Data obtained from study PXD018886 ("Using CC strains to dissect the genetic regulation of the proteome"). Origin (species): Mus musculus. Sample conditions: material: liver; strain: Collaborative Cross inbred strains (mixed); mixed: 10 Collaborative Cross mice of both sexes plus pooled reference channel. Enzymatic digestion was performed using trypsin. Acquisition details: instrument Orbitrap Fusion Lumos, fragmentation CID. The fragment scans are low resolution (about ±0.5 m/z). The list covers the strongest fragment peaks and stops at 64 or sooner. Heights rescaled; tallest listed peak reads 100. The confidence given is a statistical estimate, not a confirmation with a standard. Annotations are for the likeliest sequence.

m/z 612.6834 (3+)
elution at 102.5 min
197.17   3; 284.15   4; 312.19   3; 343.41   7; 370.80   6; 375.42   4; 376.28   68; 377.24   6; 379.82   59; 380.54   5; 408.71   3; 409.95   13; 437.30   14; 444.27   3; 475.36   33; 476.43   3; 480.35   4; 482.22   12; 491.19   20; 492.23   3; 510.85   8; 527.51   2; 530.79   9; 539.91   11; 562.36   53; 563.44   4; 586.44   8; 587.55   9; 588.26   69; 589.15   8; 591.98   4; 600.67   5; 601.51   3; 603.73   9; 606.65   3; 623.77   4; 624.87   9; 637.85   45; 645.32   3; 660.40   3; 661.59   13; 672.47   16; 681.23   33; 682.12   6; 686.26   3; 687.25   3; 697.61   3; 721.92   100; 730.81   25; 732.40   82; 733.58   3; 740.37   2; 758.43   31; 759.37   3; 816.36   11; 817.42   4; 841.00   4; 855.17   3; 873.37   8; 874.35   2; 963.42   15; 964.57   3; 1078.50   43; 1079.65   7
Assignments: 376.28 (y1); 377.24 (y1 M+1); 379.82 (y5^2); 408.71 (b6^2); 437.30 (y6^2); 475.36 (y2); 476.43 (y2 M+1); 482.22 (b7^2); 510.85 (y7^2); 530.79 (b8-H2O^2); 539.91 (b8^2); 562.36 (y3); 563.44 (y3 M+1); 588.26 (b4 or b9^2); 624.87 (y9^2); 637.85 (b10^2); 661.59 (y4); 672.47 (b11-H2O^2 or y10-H2O^2); 681.23 (b11^2 or y10^2); 721.92 (b12-H2O^2); 730.81 (b12^2); 740.37 (y5-H2O); 758.43 (y5); 759.37 (y5 M+1); 816.36 (b6); 817.42 (b6 M+1); 873.37 (y6); 874.35 (y6 M+1); 963.42 (b7); 964.57 (b7 M+1); 1078.50 (b8); 1079.65 (b8 M+1)
Rank 1: (+229.16)-SASLPMFDPVSVK(+229.16) (99%)
Mass error: +0.8 ppm; Cleavages seen: 8 of 12; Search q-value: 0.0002; Precursor neutral mass: 1835.028 Da; Order not fixed by the main ion series: S1-L4, P5-M6